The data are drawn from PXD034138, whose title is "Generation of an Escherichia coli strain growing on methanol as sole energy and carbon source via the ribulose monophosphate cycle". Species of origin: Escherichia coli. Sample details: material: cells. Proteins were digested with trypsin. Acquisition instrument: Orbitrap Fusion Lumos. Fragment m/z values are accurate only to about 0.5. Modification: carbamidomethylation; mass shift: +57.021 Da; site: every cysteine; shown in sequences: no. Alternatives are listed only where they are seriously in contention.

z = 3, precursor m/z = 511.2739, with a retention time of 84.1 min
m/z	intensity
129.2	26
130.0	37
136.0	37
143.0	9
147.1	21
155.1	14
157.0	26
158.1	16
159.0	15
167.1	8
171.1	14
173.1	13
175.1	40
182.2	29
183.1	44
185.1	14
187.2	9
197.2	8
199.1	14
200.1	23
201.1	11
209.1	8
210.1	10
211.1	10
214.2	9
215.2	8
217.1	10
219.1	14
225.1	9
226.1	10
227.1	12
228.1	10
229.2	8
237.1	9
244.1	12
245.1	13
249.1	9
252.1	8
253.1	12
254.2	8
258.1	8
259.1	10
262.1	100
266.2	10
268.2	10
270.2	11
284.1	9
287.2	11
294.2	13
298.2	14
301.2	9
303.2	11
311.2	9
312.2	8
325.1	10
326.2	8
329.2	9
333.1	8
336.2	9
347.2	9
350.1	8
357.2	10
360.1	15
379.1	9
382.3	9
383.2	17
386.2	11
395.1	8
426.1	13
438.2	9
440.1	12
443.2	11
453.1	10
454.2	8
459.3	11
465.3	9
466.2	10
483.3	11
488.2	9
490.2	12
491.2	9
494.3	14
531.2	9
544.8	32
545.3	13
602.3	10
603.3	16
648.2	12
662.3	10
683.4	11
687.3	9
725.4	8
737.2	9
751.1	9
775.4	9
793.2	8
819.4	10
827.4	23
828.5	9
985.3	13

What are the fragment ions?
mz,ion
175.1,y1
200.1,a2
262.1,y2
329.2,b3
357.2,b6(2+)
465.3,b8(2+)
488.2,y8(2+)
490.2,y4
544.8,y9(2+)
602.3,y10(2+)
603.3,y5
819.4,y7

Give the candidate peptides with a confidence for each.
QVTDLRSELLDSR [99%]

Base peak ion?
The peak at m/z 262.1 is the ion y2, which here means the last 2 residues (SR), charge 1+.

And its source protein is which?
Glutamate decarboxylase beta (gadB, P69911), residues 5 to 17.

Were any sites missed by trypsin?
1 missed, following R6.

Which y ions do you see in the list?
y1, y2, y4, y5, y7, y8, y9 and y10.